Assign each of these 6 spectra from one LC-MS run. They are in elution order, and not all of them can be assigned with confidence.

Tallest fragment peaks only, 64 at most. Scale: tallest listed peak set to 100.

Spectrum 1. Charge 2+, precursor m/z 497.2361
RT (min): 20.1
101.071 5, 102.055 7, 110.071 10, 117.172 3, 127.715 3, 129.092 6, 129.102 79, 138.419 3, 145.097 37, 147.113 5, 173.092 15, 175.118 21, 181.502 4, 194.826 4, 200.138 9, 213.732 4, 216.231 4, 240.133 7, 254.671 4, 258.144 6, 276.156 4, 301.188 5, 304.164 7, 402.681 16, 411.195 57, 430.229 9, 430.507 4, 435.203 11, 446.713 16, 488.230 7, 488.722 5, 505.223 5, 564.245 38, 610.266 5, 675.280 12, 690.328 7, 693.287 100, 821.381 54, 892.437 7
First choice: TAKEEMER [99%]
Mods: none; Elemental formula: C39H68N12O16S; Share of listed intensity explained: 73%
Identified fragments:
101.071 5 n/a, 102.055 7 E immonium, 110.071 10 n/a, 117.172 3 n/a, 127.715 3 n/a, 129.092 6 n/a, 129.102 79 n/a, 138.419 3 n/a, 145.097 37 a2, 147.113 5 n/a, 173.092 15 b2, 175.118 21 y1, 181.502 4 n/a, 194.826 4 n/a, 200.138 9 internal AK, 213.732 4 n/a, 216.231 4 n/a, 240.133 7 internal KE-H2O, 254.671 4 n/a, 258.144 6 internal KE, 276.156 4 n/a, 301.188 5 b3, 304.164 7 y2, 402.681 16 y6-NH3++, 411.195 57 y6++, 430.229 9 b4, 430.507 4 n/a, 435.203 11 y3, 446.713 16 y7++, 488.230 7 precursor-H2O++, 488.722 5 precursor-NH3++, 505.223 5 n/a, 564.245 38 y4, 610.266 5 n/a, 675.280 12 y5-H2O, 690.328 7 n/a, 693.287 100 y5, 821.381 54 y6, 892.437 7 n/a

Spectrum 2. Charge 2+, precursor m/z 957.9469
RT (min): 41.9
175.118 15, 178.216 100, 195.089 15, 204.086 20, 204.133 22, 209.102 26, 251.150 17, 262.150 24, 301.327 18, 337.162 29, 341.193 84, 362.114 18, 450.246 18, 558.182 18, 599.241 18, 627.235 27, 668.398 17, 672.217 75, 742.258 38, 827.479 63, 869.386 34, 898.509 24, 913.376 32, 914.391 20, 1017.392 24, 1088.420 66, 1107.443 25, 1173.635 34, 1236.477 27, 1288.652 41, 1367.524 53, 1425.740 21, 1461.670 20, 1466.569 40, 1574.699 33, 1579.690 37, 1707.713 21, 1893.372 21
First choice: SNC[Carbamidomethyl]QHDFQAPYLLHGK [99%]
Mods: carbamidomethylation on C3; Elemental formula: C84H123N25O25S; Share of listed intensity explained: 43%
Identified fragments:
175.118 15 n/a, 178.216 100 n/a, 195.089 15 internal HG, 204.086 20 n/a, 204.133 22 y2, 209.102 26 n/a, 251.150 17 internal LH, 262.150 24 n/a, 301.327 18 n/a, 337.162 29 n/a, 341.193 84 y3, 362.114 18 b3, 450.246 18 n/a, 558.182 18 n/a, 599.241 18 n/a, 627.235 27 b5, 668.398 17 n/a, 672.217 75 n/a, 742.258 38 b6, 827.479 63 y7, 869.386 34 n/a, 898.509 24 y8, 913.376 32 n/a, 914.391 20 n/a, 1017.392 24 b8, 1088.420 66 b9, 1107.443 25 n/a, 1173.635 34 y10, 1236.477 27 n/a, 1288.652 41 y11, 1367.524 53 n/a, 1425.740 21 y12, 1461.670 20 n/a, 1466.569 40 n/a, 1574.699 33 b13, 1579.690 37 n/a, 1707.713 21 n/a, 1893.372 21 n/a

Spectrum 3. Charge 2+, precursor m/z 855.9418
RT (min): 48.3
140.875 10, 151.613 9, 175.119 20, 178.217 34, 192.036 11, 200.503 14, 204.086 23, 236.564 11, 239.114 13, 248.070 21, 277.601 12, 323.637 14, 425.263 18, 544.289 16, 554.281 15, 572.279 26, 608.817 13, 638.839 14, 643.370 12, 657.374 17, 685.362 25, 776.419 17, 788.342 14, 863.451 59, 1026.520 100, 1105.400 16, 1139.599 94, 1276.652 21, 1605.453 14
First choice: LGYTHLYSSTQVSVR [90%]
Mods: none; Elemental formula: C76H119N21O24; Share of listed intensity explained: 57%
Identified fragments:
140.875 10 n/a, 151.613 9 n/a, 175.119 20 y1, 178.217 34 n/a, 192.036 11 n/a, 200.503 14 n/a, 204.086 23 n/a, 236.564 11 n/a, 239.114 13 internal TH, 248.070 21 n/a, 277.601 12 n/a, 323.637 14 n/a, 425.263 18 n/a, 544.289 16 n/a, 554.281 15 n/a, 572.279 26 b5, 608.817 13 n/a, 638.839 14 y11++, 643.370 12 n/a, 657.374 17 n/a, 685.362 25 b6, 776.419 17 y7, 788.342 14 n/a, 863.451 59 y8, 1026.520 100 y9, 1105.400 16 n/a, 1139.599 94 y10, 1276.652 21 y11, 1605.453 14 n/a

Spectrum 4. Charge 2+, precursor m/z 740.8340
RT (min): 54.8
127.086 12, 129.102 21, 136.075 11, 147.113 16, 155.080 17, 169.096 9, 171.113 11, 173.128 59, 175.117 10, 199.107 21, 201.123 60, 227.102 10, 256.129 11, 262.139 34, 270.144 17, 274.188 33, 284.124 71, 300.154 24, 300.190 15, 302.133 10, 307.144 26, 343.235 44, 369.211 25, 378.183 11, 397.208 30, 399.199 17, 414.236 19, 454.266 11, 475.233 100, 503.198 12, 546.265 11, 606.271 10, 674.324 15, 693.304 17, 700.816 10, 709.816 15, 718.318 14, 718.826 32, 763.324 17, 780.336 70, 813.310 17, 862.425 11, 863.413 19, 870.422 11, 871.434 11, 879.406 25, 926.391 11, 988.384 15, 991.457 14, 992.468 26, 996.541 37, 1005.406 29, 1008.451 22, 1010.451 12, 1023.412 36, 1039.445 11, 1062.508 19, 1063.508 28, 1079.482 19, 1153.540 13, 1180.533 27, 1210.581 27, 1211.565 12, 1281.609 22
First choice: TPELNLDQFHDK, carrying an aluminium ion in place of three protons (+23.958 Da) at an undetermined site [90%]
Identified fragments:
127.086 12 n/a, 129.102 21 y1-H2O, 136.075 11 n/a, 147.113 16 y1, 155.080 17 n/a, 169.096 9 n/a, 171.113 11 a2, 173.128 59 n/a, 175.117 10 n/a, 199.107 21 b2, 201.123 60 n/a, 227.102 10 n/a, 256.129 11 n/a, 262.139 34 y2, 270.144 17 n/a, 274.188 33 n/a, 284.124 71 n/a, 300.154 24 a3, 300.190 15 n/a, 302.133 10 n/a, 307.144 26 n/a, 343.235 44 n/a, 369.211 25 n/a, 378.183 11 n/a, 397.208 30 n/a, 399.199 17 y3, 414.236 19 n/a, 454.266 11 n/a, 475.233 100 n/a, 503.198 12 n/a, 546.265 11 y4, 606.271 10 n/a, 674.324 15 y5, 693.304 17 n/a, 700.816 10 n/a, 709.816 15 n/a, 718.318 14 n/a, 718.826 32 n/a, 763.324 17 n/a, 780.336 70 n/a, 813.310 17 y6, 862.425 11 n/a, 863.413 19 n/a, 870.422 11 n/a, 871.434 11 n/a, 879.406 25 n/a, 926.391 11 y7, 988.384 15 n/a, 991.457 14 n/a, 992.468 26 n/a, 996.541 37 n/a, 1005.406 29 n/a, 1008.451 22 n/a, 1010.451 12 n/a, 1023.412 36 y8-NH3, 1039.445 11 n/a, 1062.508 19 n/a, 1063.508 28 n/a, 1079.482 19 n/a, 1153.540 13 n/a, 1180.533 27 n/a, 1210.581 27 n/a, 1211.565 12 n/a, 1281.609 22 n/a

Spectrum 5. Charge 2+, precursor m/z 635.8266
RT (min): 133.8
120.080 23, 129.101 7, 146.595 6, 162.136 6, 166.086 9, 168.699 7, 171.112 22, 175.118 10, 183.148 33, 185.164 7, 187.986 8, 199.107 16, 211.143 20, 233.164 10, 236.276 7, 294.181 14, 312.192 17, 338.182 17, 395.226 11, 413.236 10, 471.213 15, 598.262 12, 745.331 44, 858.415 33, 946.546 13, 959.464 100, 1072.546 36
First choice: TPITIFMEYR [99%]
Mods: none; Elemental formula: C59H91N13O16S; Share of listed intensity explained: 81%
Identified fragments:
120.080 23 F immonium, 129.101 7 n/a, 146.595 6 n/a, 162.136 6 n/a, 166.086 9 n/a, 168.699 7 n/a, 171.112 22 a2, 175.118 10 y1, 183.148 33 internal PI-CO, 185.164 7 n/a, 187.986 8 n/a, 199.107 16 b2, 211.143 20 internal PI, 233.164 10 n/a, 236.276 7 n/a, 294.181 14 b3-H2O, 312.192 17 b3, 338.182 17 y2, 395.226 11 b4-H2O, 413.236 10 b4, 471.213 15 n/a, 598.262 12 y4, 745.331 44 y5, 858.415 33 y6, 946.546 13 n/a, 959.464 100 y7, 1072.546 36 y8

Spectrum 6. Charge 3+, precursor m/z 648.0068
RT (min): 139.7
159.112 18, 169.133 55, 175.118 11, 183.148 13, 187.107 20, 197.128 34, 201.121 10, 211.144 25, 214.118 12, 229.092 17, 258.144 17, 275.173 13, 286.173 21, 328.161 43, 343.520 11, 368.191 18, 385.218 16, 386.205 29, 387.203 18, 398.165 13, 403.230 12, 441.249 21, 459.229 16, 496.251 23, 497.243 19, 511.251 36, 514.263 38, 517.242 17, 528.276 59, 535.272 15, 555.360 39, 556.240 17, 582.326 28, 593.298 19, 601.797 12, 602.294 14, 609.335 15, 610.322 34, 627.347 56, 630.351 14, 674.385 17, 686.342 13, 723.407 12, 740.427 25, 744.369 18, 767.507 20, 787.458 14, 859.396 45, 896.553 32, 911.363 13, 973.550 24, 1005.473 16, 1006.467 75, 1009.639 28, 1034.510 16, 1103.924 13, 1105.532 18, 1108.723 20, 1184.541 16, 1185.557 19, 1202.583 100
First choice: unassigned

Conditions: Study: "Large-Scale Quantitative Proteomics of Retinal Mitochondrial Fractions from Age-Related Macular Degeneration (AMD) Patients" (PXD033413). Derived from Homo sapiens. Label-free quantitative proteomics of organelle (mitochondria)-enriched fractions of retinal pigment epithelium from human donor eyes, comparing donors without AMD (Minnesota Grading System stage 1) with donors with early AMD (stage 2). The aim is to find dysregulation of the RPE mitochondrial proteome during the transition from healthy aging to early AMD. Conditions of this sample: material: retinal pigment epithelium, organelle-enriched fraction; clinical group: early AMD (Minnesota Grading System stage 2). Protein cleavage by trypsin. Spectrometer: Orbitrap Fusion Lumos.